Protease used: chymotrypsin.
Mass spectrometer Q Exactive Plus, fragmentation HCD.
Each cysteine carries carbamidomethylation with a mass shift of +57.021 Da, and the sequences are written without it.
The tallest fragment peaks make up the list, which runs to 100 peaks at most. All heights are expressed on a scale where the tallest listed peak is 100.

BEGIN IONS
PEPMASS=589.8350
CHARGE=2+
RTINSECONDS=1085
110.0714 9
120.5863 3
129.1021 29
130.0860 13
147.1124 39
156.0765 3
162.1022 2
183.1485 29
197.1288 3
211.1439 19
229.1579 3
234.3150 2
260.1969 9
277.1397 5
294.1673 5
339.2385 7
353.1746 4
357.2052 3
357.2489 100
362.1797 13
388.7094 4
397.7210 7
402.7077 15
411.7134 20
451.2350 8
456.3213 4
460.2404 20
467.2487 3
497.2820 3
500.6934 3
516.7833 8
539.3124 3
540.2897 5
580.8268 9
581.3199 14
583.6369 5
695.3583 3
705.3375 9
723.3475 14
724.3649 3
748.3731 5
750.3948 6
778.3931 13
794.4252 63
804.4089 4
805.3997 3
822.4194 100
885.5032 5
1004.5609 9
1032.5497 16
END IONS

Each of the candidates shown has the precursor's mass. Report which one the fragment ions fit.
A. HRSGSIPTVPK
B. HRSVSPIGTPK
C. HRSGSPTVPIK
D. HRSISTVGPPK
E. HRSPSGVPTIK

Answer: C (HRSGSPTVPIK).

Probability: 99%
Ion assignments: 147.1124 -> y1; 260.1969 -> y2; 357.2489 -> y3; 456.3213 -> y4; 885.5032 -> y9; 294.1673 -> b2; 723.3475 -> b7; 362.1797 -> b7++; 822.4194 -> b8; 411.7134 -> b8++; 460.2404 -> b9++; 1032.5497 -> b10; 516.7833 -> b10++; 129.1021 -> y1-H2O; 130.0860 -> y1-NH3; 339.2385 -> y3-H2O; 277.1397 -> b2-NH3; 705.3375 -> b7-H2O; 353.1746 -> b7-H2O++; 804.4089 -> b8-H2O; 805.3997 -> b8-NH3; 402.7077 -> b8-H2O++; 451.2350 -> b9-H2O++; 695.3583 -> a7; 794.4252 -> a8; 1004.5609 -> a10; 580.8268 -> parent-H2O++; 581.3199 -> parent-NH3++; 183.1485 -> PI-CO internal; 197.1288 -> VP internal; 211.1439 -> PI internal; 110.0714 -> immonium H